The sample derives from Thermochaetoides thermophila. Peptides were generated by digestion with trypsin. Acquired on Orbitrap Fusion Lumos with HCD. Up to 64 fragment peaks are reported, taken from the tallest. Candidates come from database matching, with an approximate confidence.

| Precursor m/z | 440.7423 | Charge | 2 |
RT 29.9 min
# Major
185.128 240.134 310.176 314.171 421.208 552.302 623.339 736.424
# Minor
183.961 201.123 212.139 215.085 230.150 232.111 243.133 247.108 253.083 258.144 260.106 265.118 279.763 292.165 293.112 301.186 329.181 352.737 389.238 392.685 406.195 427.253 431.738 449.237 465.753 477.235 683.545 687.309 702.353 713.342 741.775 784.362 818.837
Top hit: GSIAIEYK
Probability correct: 0.99
Mods: none | Chemical formula: C40H65N9O13 | Theoretical neutral mass: 879.4702 Da | Error: -0.2 ppm | Cleavages seen: 4 of 7 | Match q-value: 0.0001 | Taxon: Chaetomium thermophilum | Neutral mass: 879.470 Da | Order taken from the database: G1-S2, I5-E6, Y7-K8
Fragment annotation: 310.176 -> y(2); 552.302 -> y(4); 623.339 -> y(5); 736.424 -> y(6); 258.144 -> b(3); 329.181 -> b(4); 292.165 -> y(2)-18; 421.208 -> y(3)-18; 240.134 -> b(3)-18; 230.150 -> a(3); 301.186 -> a(4); 431.738 -> precursor-18^2; 185.128 -> int(IA); 201.123 -> int(SI); 243.133 -> int(IE); 265.118 -> int(EY-28); 293.112 -> int(EY); 314.171 -> int(AIE); 406.195 -> int(IEY); 427.253 -> int(IAIE); 477.235 -> int(AIEY)